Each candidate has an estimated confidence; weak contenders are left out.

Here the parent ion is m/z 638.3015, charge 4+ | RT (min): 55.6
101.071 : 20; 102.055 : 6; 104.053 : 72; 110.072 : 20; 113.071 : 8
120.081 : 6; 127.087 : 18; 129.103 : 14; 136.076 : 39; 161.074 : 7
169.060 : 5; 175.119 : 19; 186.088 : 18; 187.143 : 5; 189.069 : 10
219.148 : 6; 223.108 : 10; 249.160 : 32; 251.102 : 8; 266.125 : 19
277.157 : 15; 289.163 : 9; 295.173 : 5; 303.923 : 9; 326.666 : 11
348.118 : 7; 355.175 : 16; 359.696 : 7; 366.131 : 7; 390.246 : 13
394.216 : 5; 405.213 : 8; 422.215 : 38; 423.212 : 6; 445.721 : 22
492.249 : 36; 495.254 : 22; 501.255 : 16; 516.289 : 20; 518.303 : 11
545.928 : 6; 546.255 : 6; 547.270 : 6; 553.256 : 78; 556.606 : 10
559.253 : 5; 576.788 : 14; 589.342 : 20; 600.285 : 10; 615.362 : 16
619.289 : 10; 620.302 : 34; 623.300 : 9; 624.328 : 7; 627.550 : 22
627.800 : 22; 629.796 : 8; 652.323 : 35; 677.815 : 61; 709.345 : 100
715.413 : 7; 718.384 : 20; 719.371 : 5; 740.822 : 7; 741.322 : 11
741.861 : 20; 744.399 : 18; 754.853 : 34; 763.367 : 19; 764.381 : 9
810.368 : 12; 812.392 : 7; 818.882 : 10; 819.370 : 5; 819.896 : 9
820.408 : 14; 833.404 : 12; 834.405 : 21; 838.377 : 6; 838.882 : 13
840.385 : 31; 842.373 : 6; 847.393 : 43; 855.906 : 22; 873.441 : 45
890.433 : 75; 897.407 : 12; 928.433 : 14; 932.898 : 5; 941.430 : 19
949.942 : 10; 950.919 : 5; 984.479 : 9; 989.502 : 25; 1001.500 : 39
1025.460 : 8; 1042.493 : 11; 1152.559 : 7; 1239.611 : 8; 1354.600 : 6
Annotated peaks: immonium Q 101.071; immonium E 102.055; immonium M 104.053; immonium H 110.072; immonium Y 136.076; int GM-CO 161.074; y1 175.119; int QG 186.088; int GM 189.069; int SY-CO 223.108; int SY 251.102; b2 266.125; y5²⁺ 295.173; b6²⁺ 326.666; int DSY-H2O 348.118; b7²⁺ 355.175; y6²⁺ 359.696; int DSY 366.131; y3 390.246; b4 422.215; y8²⁺ 445.721; y9²⁺ 495.254; y4 518.303; b5 553.256; y10²⁺ 576.788; y5 589.342; y11²⁺ 620.302; a6 624.328; b6 652.323; y12²⁺ 677.815; b7 709.345; y6 718.384; y13-NH3²⁺ 754.853; y13²⁺ 763.367; a8 812.392; y14-NH3²⁺ 818.882; y7 833.404; b8 840.385; y15-NH3²⁺ 847.393; y15²⁺ 855.906; y8 890.433; b9 897.407; y17-NH3²⁺ 941.430; y17²⁺ 949.942; y9 989.502; b10 1025.460; y10 1152.559
Rank 1: HQGVMVGMGQK[+43.0058]DSYVGDEAQSKR (confidence 90%)
Calculated mass: 2549.1751 Da; Error: +0.7 ppm; Intensity explained: 63%; Precursor neutral mass: 2549.177 Da

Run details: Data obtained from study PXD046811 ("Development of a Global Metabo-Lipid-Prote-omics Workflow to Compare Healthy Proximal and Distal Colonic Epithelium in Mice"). The sample analysed here came from Mus musculus. The sample: genotype: wild type; health: healthy. Proteolytic enzyme: trypsin. Instrument: Q Exactive HF-X; fragmentation: HCD.